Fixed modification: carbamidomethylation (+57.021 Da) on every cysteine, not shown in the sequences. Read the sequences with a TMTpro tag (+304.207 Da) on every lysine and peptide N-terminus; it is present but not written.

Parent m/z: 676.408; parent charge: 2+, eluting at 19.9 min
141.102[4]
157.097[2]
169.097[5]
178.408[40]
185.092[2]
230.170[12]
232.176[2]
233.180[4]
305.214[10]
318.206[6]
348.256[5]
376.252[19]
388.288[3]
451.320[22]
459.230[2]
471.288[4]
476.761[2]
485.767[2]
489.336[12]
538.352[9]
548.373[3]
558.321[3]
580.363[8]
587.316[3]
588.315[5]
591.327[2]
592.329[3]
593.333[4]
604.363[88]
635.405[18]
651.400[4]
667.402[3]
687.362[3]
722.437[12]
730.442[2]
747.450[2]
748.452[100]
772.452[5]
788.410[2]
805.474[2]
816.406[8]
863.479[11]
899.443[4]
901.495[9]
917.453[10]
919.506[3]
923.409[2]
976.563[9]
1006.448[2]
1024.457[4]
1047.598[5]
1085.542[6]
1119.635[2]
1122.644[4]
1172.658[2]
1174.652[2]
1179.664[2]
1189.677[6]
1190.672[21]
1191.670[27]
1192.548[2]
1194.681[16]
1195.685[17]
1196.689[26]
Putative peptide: ALDPAEK
P(correct): 99%
Modified residues: only the fixed ones
Formula: C48[13C]14H104N10[15N]4O18
Theoretical neutral mass: 1350.8004 Da
Backbone bonds with an ion: 6 of 6
Observed mass: 1350.801 Da
Assigned peaks: 451.320 y1, 580.363 y2, 651.400 y3, 748.452 y4, 863.479 y5, 976.563 y6, 376.252 b1, 489.336 b2, 604.363 b3, 772.452 b5, 901.495 b6, 730.442 y4-18, 348.256 a1, 667.402 prec-18^2, 141.102 int PA-28, 169.097 int PA, 305.214 whole tag

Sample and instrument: Source species: Homo sapiens. Sample conditions: strain: HCT116; material: cell lysate; extract: soluble fraction after 48-58 °C heat gradient; multiplexed treatments: water control, O-acetyl-ADP-ribose, ADP-ribose, nicotinamide, NAD, AMP (1 mM each). Proteolytic enzyme: trypsin. MS/MS on Orbitrap Fusion Lumos, fragmentation by HCD.